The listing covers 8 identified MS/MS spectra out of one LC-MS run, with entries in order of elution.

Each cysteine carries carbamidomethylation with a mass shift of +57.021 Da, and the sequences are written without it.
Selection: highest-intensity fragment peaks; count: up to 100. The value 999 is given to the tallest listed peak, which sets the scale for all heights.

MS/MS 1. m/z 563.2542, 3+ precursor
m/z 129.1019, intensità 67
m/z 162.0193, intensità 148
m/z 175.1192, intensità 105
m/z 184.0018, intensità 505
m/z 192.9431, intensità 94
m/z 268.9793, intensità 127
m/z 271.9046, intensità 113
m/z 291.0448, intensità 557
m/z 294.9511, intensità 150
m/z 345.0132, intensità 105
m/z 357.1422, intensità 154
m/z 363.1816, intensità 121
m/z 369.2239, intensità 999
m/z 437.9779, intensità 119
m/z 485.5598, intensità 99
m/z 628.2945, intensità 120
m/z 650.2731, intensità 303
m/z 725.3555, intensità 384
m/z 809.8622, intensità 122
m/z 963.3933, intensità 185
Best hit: RFCEGPSEPSGDPPR (prob. 90%)
Fragment matches: y3 369.2239 | y7 725.3555 | b5 650.2731 | b8 963.3933 | internal-PSGD 357.1422 | y7^2 363.1816 | y6 628.2945 | y1 175.1192

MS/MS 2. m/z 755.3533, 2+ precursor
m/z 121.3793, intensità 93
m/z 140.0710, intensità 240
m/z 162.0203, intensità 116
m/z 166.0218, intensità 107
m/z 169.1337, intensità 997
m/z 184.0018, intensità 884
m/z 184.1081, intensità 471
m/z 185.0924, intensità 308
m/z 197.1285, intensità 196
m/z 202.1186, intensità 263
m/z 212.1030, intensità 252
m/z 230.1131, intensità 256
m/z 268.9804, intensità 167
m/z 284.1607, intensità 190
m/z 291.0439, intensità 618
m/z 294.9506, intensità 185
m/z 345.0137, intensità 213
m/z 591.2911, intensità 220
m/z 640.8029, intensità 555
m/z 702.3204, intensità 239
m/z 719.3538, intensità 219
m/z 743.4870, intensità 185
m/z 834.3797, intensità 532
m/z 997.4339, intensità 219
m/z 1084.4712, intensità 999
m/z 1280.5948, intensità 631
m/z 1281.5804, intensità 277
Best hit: QTPVSYDQGANMAK (prob. 90%)
Fragment matches: y10 1084.4712 | internal-PV-CO 169.1337 | y12 1280.5948 | y12^2 640.8029 | y8 834.3797 | a2 202.1186 | b2 230.1131 | b2-H2O 212.1030 | y7-NH3 702.3204 | y6 591.2911 | y9 997.4339 | y7 719.3538 | internal-PV 197.1285 | internal-PVS 284.1607

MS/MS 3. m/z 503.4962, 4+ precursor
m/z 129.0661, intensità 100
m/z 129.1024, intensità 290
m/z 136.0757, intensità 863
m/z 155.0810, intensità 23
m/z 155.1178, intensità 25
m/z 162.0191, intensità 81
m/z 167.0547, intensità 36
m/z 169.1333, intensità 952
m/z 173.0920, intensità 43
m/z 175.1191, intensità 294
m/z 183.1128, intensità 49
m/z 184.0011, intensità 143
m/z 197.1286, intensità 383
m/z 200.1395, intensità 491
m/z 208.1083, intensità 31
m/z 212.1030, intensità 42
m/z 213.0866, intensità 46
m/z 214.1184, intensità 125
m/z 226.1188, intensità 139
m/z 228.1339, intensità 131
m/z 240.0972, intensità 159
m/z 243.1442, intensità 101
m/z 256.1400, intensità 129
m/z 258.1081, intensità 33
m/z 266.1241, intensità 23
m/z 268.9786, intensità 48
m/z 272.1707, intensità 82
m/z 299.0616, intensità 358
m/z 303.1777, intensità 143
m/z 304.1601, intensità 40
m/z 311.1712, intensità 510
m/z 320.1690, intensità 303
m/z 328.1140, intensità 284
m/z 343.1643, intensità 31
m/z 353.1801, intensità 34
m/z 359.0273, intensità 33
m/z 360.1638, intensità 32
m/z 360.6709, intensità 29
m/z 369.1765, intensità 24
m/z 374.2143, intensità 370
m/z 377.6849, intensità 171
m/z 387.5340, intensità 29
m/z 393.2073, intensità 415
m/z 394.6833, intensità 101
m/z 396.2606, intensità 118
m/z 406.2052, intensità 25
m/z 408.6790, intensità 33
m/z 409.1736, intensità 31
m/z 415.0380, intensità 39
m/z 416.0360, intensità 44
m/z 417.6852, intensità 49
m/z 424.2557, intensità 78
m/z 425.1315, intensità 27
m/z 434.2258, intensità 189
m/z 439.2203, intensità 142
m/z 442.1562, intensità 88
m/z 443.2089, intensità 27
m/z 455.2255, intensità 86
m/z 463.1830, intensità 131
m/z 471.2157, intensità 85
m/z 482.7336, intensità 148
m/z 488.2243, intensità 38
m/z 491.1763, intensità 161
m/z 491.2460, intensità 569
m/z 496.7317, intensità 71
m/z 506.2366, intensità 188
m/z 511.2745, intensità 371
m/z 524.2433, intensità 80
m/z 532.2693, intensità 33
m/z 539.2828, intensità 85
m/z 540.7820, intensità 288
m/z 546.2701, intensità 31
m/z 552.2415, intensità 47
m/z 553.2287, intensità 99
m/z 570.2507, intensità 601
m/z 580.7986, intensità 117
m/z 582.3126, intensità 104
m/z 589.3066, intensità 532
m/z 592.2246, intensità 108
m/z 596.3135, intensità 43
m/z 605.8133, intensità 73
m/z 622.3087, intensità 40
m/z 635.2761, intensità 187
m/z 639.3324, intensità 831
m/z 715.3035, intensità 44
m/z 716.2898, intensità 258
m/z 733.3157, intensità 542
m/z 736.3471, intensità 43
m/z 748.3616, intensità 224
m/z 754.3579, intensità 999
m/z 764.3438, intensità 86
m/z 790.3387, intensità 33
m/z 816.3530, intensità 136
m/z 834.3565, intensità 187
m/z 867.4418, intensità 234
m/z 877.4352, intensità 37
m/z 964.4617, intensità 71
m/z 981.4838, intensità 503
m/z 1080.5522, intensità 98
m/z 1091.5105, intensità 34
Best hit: KNPDDYTPVNIDGAHAQR (prob. 99%)
Fragment matches: y7 754.3579 | internal-PV-CO 169.1333 | Imm-Y 136.0757 | y6 639.3324 | b5 570.2507 | y9^2 491.2460 | b6 733.3157 | y11^2 589.3066 | internal-PVN 311.1712 | y9 981.4838 | internal-NI-CO 200.1395 | y11^3 393.2073 | internal-PV 197.1286 | y4 511.2745 | y3 374.2143 | y6^2 320.1690 | y1 175.1191 | y10^2 540.7820 | internal-PDD 328.1140 | b6-NH3 716.2898 | y8 867.4418 | y8^2 434.2258 | b7 834.3565 | y7^2 377.6849 | internal-PDDY 491.1763 | y9-NH3^2 482.7336 | y2 303.1777 | b2-NH3 226.1188 | b7-H2O 816.3530 | internal-NI 228.1339 | y4^2 256.1400 | internal-VN 214.1184 | y11-NH3^2 580.7986 | internal-PDDYT 592.2246 | y5 582.3126 | b2 243.1442 | internal-GA 129.0661 | b5-NH3 553.2287 | y10 1080.5522 | internal-NPDD 442.1562 | b4 455.2255 | internal-PVNID 539.2828 | internal-PVNI 424.2557 | y9-NH3 964.4617 | b7^2 417.6852 | b5-H2O 552.2415 | internal-PD 213.0866 | b6-H2O 715.3035 | y7-H2O 736.3471 | internal-NP 212.1030 | y6-NH3 622.3087 | b7-H2O^2 408.6790 | y10-NH3^2 532.2693 | b7-NH3^2 409.1736 | internal-GAH 266.1241

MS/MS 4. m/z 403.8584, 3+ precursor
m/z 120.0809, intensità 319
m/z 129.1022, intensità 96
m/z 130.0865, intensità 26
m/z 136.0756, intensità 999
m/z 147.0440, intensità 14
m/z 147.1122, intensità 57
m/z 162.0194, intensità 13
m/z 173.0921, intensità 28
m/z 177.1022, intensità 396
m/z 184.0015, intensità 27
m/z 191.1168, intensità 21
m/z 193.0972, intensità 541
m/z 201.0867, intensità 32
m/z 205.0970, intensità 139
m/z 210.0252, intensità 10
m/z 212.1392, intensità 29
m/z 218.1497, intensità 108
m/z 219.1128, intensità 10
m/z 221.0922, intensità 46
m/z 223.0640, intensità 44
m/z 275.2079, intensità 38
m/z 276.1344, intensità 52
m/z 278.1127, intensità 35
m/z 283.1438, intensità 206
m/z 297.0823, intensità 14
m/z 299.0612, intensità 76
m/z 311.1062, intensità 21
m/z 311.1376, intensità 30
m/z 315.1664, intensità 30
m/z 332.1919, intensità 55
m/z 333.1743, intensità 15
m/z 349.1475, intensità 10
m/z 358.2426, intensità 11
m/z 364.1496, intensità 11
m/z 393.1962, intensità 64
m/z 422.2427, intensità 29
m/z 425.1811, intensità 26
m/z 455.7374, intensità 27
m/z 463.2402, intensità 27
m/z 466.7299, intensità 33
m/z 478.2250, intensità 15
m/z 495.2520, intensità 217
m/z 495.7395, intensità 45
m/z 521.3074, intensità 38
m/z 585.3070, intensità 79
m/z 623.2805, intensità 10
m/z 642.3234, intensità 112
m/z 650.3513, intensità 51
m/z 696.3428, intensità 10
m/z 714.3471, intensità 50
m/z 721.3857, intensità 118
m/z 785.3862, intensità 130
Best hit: GYGFAEYM[Oxidation]KK (prob. 99%)
Fragment matches: Imm-Y 136.0756 | a2 193.0972 | internal-GF-CO 177.1022 | Imm-F 120.0809 | internal-GF 205.0970 | y6 785.3862 | y6-CH4SO 721.3857 | y1-H2O 129.1022 | y4 585.3070 | y6^2 393.1962 | y1 147.1122 | internal-GFA 276.1344 | y5-CH4SO 650.3513 | y5 714.3471 | b2 221.0922 | y2 275.2079 | y4-CH4SO 521.3074 | b3 278.1127 | y7^2 466.7299 | internal-AE 201.0867 | y3 422.2427 | internal-AE-CO 173.0921 | y1-NH3 130.0865 | b4 425.1811 | internal-FA-CO 191.1168 | internal-YM[Oxidation] 311.1062 | internal-AEY 364.1496 | y3-CH4SO 358.2426 | y5-H2O 696.3428 | internal-FA 219.1128

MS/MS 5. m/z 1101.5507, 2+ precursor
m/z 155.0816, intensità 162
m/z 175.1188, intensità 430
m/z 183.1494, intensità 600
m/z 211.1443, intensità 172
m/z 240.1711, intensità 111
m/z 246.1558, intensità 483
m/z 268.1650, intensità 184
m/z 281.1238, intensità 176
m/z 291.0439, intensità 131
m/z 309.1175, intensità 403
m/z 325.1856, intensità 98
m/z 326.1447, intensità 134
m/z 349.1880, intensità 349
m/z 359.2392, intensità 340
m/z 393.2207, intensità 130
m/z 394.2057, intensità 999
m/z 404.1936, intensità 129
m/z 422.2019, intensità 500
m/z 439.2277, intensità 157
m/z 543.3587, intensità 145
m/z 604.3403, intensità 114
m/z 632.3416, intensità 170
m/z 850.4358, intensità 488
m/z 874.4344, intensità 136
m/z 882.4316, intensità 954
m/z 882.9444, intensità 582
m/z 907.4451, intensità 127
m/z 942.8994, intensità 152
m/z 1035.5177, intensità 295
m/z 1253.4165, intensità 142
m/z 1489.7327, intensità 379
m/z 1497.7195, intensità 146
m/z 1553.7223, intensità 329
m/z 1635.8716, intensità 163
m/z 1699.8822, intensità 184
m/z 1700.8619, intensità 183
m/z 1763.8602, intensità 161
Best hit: GNGPLPLGGSGLM[Oxidation]EEM[Oxidation]SALLAR (prob. 90%)
Fragment matches: y17^2 882.4316 | internal-PL-CO 183.1494 | b5-NH3 422.2019 | b10 850.4358 | y2 246.1558 | y1 175.1188 | b4-NH3 309.1175 | y15-CH4SO 1489.7327 | y3 359.2392 | y15 1553.7223 | y9 1035.5177 | internal-GPL 268.1650 | internal-PL 211.1443 | b7-NH3 632.3416 | internal-GP 155.0816 | y17 1763.8602 | b5 439.2277 | y5 543.3587 | b4 326.1447 | internal-PLGG 325.1856

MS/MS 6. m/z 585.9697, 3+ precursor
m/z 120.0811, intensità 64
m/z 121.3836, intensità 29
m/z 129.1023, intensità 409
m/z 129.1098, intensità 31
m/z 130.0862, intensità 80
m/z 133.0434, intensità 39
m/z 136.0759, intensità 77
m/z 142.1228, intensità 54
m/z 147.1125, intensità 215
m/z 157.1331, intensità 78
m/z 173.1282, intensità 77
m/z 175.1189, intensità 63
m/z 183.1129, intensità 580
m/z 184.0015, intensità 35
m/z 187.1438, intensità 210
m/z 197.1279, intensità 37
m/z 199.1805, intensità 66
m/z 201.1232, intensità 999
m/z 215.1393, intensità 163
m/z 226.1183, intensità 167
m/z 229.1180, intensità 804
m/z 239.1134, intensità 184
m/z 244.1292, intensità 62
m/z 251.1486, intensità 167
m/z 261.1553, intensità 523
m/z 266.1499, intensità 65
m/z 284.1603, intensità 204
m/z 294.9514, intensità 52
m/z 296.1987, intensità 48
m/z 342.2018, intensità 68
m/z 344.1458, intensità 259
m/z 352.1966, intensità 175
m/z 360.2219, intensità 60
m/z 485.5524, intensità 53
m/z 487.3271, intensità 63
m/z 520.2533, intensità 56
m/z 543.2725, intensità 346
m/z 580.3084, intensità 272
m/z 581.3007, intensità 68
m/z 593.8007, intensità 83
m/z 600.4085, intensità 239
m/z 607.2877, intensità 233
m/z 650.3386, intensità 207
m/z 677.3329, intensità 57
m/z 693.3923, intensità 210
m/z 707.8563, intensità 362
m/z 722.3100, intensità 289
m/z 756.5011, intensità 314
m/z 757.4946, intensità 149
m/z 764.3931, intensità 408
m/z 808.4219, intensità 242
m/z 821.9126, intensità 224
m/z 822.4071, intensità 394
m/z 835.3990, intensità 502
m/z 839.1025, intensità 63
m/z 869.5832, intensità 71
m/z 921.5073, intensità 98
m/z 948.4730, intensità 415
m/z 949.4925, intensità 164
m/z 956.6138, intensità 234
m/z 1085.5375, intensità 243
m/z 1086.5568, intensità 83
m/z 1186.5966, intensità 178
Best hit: LDIDLTHLIDSCVNK (prob. 99%)
Fragment matches: a2 201.1232 | b2 229.1180 | y2 261.1553 | y7 835.3990 | y8 948.4730 | y1-H2O 129.1023 | y13^2 764.3931 | y14^2 iso1 822.4071 | y12^2 707.8563 | y9^2 543.2725 | y6 722.3100 | internal-DID 344.1458 | y9 1085.5375 | b7 808.4219 | y5 607.2877 | y14^2 821.9126 | y1 147.1125 | y11^2 650.3386 | internal-TH 239.1134 | y10 1186.5966 | internal-LTH 352.1966 | internal-HL 251.1486 | b8 921.5073 | y10^2 593.8007 | y1-NH3 130.0862 | b3 342.2018 | y2-NH3 244.1292 | y3 360.2219 | y4 520.2533 | Imm-C(cam) 133.0434
Probable second peptide in the scan: LTSLGVIGALVK/2 at m/z 585.88, with b2 215.1393 | y6 600.4085 | y8 756.5011 | y9 869.5832 | y10 956.6138

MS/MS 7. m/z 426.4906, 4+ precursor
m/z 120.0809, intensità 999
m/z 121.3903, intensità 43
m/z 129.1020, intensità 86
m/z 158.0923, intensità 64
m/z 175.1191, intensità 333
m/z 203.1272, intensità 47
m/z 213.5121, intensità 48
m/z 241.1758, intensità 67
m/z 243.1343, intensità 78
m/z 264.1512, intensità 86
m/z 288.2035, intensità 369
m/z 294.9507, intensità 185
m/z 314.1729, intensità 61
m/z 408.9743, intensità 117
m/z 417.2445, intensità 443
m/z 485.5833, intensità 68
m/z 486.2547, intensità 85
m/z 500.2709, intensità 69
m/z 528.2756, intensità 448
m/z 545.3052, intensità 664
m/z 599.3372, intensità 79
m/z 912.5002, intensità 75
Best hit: VKEEIIEAFVQELR (prob. 99%)
Fragment matches: Imm-F 120.0809 | y4 545.3052 | y4-NH3 528.2756 | y3 417.2445 | y2 288.2035 | y1 175.1191 | y4-H2O^2 264.1512 | b4 486.2547 | b5 599.3372 | internal-EI 243.1343 | b8 912.5002 | internal-KEEI 500.2709 | y1-NH3 158.0923 | y5-NH3^2 314.1729

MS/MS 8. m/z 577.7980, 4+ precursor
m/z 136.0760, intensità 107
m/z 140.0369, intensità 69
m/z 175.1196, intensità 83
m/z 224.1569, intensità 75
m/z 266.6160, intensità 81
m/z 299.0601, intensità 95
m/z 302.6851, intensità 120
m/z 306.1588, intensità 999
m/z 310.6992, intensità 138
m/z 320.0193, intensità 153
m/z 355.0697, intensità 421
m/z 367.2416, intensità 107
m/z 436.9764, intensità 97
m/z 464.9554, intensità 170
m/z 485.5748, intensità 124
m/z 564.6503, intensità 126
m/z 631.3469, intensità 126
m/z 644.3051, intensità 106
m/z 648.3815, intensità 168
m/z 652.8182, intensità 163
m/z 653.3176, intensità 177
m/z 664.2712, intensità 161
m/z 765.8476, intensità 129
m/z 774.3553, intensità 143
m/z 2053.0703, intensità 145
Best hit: LGLHQVLQDLREIENEDMR (prob. 90%)
Fragment matches: y2 306.1588 | y10^2 iso1 653.3176 | b6 648.3815 | y10^2 652.8182 | y5 664.2712 | y12^2 774.3553 | y12-NH3^2 765.8476 | b6-NH3 631.3469 | y10-NH3^2 644.3051 | y1 175.1196 | y4-H2O^2 266.6160

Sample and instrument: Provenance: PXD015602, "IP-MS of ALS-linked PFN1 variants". The biological material was derived from Homo sapiens. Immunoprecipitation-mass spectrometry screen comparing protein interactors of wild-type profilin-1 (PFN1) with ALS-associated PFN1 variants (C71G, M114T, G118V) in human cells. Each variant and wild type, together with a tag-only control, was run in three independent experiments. Protease: trypsin. Mass spectrometer: Q Exactive. Fragmentation method: HCD.